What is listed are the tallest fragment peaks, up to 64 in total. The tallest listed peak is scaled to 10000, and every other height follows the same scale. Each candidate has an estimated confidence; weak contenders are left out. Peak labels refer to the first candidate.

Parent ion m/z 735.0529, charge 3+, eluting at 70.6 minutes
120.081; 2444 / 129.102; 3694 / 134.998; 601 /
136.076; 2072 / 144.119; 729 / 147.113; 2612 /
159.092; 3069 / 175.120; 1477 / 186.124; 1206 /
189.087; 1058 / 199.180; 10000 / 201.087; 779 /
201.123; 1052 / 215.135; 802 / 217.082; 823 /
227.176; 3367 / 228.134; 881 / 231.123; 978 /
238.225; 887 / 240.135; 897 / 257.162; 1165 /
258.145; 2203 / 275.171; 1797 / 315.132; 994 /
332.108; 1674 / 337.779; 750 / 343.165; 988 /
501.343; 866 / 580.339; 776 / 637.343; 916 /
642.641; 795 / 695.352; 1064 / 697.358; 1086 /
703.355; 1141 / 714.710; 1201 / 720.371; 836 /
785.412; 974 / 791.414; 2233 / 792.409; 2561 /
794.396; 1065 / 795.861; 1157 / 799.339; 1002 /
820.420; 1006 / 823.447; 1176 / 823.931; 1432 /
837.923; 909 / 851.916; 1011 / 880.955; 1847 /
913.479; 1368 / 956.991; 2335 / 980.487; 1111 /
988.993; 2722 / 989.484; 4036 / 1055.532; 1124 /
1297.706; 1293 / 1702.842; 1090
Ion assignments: y1 147.113, y2 275.171, y4 501.343, y11 1297.706, y14^2 823.447, y15^2 880.955, y17^2 988.993, y18^3 697.358, b2 227.176, b14^2 794.396, b15 1702.842, b15^2 851.916, y1-H2O 129.102, y2-H2O 257.162, y2-NH3 258.145, y17-CH4SO^2 956.991, y17-NH3^2 980.487, a2 199.180, int(SED) 332.108, imm Y 136.076
ID: LLSEDYGKHLM(ox)GVQDLLQK (probable, 90%)
Modified residues: oxidation on M11
Explained intensity: 50%
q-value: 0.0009
Measured neutral mass: 2202.137 Da
Residues whose order the peaks leave open: S3-E4, Y6-K8, H9-Q14

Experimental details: Enzyme used for proteolysis: trypsin. The peptides were measured on Q Exactive HF.